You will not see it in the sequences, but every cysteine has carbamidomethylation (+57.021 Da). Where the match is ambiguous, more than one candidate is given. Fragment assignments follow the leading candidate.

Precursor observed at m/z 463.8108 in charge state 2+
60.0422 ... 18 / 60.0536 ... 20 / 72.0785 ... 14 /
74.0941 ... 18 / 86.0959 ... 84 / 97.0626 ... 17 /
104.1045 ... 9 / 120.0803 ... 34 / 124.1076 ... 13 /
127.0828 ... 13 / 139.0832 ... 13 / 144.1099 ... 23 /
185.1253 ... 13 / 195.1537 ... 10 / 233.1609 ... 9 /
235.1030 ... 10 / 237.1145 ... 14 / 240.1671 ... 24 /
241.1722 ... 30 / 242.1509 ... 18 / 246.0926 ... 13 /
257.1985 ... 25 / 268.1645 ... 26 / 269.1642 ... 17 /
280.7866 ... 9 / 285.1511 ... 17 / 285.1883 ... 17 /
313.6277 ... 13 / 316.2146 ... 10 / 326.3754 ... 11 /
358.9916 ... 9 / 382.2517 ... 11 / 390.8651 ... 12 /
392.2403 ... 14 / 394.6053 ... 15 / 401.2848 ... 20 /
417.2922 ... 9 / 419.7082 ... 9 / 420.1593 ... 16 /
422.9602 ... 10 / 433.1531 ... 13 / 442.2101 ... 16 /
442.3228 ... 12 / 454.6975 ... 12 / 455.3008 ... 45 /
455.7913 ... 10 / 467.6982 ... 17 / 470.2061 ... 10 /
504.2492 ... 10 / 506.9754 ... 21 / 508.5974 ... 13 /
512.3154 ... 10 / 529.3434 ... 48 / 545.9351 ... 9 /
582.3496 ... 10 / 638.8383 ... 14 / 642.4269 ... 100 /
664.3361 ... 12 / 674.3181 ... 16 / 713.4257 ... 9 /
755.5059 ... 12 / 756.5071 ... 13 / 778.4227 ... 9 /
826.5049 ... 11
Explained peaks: 86.10 is immonium L/I; 144.11 is a1; 257.20 is a2; 268.16 is b2-NH3; 285.19 is b2; 401.28 is y3; 512.32 is y4-NH3; 529.34 is y4; 642.43 is y5; 755.51 is y6
ID: K[+43.0058]ILQLLR (prob. 90%)
Modified residues: carbamylation on K1; Chemical formula: C42H79N13O10; Calculated mass: 925.6073 Da; Mass error: -0.3 ppm; Share of listed intensity explained: 32%; Order not shown by the fragments: L5-R7

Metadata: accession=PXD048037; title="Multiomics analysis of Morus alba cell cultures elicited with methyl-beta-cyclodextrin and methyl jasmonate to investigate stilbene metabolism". The biological source of the sample is Morus alba. The sample: material: suspension culture cells; extract: total protein, phenol extraction, tryptic digest. Proteolysis was carried out with trypsin. Run on 6550 iFunnel Q-TOF LC/MS, fragmented with CID.